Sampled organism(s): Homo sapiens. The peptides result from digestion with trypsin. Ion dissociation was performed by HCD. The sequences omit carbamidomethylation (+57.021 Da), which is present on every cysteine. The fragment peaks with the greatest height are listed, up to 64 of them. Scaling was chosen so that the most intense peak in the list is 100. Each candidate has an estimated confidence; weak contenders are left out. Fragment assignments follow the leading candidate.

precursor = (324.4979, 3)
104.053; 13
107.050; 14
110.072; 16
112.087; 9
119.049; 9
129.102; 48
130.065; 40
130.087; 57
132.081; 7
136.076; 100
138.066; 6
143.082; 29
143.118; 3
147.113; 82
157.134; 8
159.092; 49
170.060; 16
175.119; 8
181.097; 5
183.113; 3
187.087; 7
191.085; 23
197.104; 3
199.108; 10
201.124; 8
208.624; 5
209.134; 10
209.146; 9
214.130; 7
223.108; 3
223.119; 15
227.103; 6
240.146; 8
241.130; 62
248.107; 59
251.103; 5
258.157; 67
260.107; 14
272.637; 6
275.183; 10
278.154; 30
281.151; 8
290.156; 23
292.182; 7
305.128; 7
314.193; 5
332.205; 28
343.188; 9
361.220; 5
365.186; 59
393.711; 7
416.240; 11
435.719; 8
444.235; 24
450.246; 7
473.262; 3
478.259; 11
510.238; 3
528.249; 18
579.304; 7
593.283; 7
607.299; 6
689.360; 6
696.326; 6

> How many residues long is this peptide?
Peptide length = 7 residues.

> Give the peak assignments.
Imm-Y (136.08), y1 (147.11), b2 (258.16), b2-NH3 (241.13), y3 (365.19), y1-NH3 (130.09), Imm-W (159.09), y1-H2O (129.10), y2 (278.15), b3 (444.24), y4 (528.25), Imm-M (104.05), a3 (416.24), internal-RW (343.19), Imm-R-NH3 (112.09), y6^2 (435.72), b2-H2O (240.15), a4 (579.30), internal-RWYS (593.28), b4 (607.30), internal-YS (251.10), internal-YS-CO (223.11), y4-H2O (510.24)

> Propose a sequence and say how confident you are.
TRWYSMK
Confidence: secure

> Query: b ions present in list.
b2, b3 and b4.